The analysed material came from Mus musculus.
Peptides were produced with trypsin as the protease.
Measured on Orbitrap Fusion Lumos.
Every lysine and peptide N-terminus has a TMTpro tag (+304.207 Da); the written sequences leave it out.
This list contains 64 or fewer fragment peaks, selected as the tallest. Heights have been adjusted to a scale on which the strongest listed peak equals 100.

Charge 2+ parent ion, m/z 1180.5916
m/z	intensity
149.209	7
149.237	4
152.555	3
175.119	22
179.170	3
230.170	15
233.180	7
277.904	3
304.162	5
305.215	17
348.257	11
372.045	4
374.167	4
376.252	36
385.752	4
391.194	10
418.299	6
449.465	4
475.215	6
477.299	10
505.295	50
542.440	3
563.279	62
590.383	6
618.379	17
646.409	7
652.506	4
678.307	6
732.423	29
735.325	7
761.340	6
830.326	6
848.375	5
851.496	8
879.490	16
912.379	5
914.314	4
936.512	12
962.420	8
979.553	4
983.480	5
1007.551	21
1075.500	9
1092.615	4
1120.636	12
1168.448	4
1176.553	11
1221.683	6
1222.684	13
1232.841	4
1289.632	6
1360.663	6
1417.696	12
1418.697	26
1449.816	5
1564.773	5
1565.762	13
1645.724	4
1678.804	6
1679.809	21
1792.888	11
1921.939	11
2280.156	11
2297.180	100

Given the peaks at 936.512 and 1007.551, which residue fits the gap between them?
The gap comes to 71.039. The residue that fits is alanine (A), residue mass 71.037.

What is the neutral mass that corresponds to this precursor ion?
Computed: 2359.169 Da. Method: (m/z − 1.00728) × 2.

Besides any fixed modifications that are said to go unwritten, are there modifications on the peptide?
Yes. To be listed: oxidation on M13.

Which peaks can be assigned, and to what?
175.119 [y1 +R]; 304.162 [y2 +E]; 391.194 [y3 +S]; 563.279 [y5 +AT]; 678.307 [y6 +D]; 912.379 [y8 +SM[Oxidation]]; 376.252 [b1 +A]; 505.295 [b2 +E]; 618.379 [b3 +L]; 732.423 [b4 +N]; 879.490 [b5 +F]; 936.512 [b6 +G]; 1007.551 [b7 +A]; 1120.636 [b8 +I]; 1221.683 [b9 +T]; 374.167 [y3-NH3]; 475.215 [y4-NH3]; 761.340 [y7-CH4SO]; 848.375 [y8-CH4SO]; 962.420 [y9-CH4SO]; 1075.500 [y10-CH4SO]; 1176.553 [y11-CH4SO]; 1289.632 [y12-CH4SO]; 1360.663 [y13-CH4SO]; 1417.696 [y14-CH4SO]; 1678.804 [y16-CH4SO]; 348.257 [a1]; 477.299 [a2]; 590.383 [a3]; 851.496 [a5]; 979.553 [a7]; 305.215 [intact tag]

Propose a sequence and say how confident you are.
AELNFGAITLNSM[Oxidation]DATSER, 99%

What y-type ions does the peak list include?
y1, y2, y3, y5, y6 and y8.